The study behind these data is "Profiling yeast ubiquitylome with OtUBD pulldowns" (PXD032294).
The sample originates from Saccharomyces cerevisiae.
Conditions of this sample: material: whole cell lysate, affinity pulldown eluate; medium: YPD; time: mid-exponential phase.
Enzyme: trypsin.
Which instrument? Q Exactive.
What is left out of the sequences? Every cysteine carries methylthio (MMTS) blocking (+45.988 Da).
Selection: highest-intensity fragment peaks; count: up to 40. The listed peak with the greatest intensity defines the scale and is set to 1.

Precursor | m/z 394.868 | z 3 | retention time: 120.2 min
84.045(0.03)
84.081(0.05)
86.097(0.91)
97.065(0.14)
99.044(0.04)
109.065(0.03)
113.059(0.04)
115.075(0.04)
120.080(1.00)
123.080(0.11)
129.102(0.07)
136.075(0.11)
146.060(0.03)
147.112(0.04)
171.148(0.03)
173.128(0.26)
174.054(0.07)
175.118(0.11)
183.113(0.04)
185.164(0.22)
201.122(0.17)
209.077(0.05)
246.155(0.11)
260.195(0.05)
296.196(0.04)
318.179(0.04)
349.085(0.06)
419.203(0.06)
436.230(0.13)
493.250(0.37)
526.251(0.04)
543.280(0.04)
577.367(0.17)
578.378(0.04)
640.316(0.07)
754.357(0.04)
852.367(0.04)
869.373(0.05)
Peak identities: {"y1 +R": 175.12, "y2 +A": 246.16, "y3 +W[Trp->Kynurenin]": 436.23, "y4 +G": 493.25, "y5 +F": 640.32, "y6 +N": 754.36, "y7 +D": 869.37, "b2 +LS": 201.12, "b5 +LDN": 543.28, "y3-NH3": 419.20, "y7-NH3": 852.37, "b2-H2O": 183.11, "b3-H2O": 296.20, "b5-NH3": 526.25, "a2": 173.13, "immonium L/I": 86.10, "immonium F": 120.08}
Ranking:
1. LSLDNFGW[Trp->Kynurenin]AR (confidence 90%)
Chemical formula: C53H79N15O16 | Bond coverage: 8 of 9 | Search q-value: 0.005 | Source protein: Post-transcriptional regulator MKT1 (MKT1, P40850) | Stretches of unproven order: L1-S2